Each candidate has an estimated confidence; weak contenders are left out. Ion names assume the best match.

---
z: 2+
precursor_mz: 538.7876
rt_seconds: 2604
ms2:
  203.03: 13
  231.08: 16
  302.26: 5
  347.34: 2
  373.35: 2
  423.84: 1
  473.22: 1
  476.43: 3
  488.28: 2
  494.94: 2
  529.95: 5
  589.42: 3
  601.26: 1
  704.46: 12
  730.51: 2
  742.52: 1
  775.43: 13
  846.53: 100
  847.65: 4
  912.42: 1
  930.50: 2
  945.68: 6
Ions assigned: y(3) +TVK at 347.34, y(4) +E at 476.43, y(5) +L at 589.42, y(6) +D at 704.46, y(7) +A at 775.43, y(8) +A at 846.53, y(9) +V at 945.68, b(2) +MV at 231.08, b(3) +A at 302.26, b(4) +A at 373.35, b(5) +D at 488.28, b(7) +LE at 730.51, b(9) +TV at 930.50, a(2) at 203.03, precursor-H2O++ at 529.95, y(8) iso1 at 847.65
Best hit: MVAADLETVK
Certainty: near certain, 99%
Not ruled out: none in contention
PTMs: none; Chemical formula: C46H81N11O16S; Monoisotopic mass: 1075.5583 Da; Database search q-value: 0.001; Precursor neutral mass: 1075.561 Da

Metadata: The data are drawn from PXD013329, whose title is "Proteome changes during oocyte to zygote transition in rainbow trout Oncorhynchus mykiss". The sample analysed here came from Oncorhynchus mykiss. Experimental condition: material: egg; extract: 1% SDS lysate, in-gel trypsin digest. Protein digestion was performed with trypsin. The mass spectrometer used was LTQ Orbitrap Elite, with CID as the fragmentation method. Fragment m/z values are accurate only to about 0.5.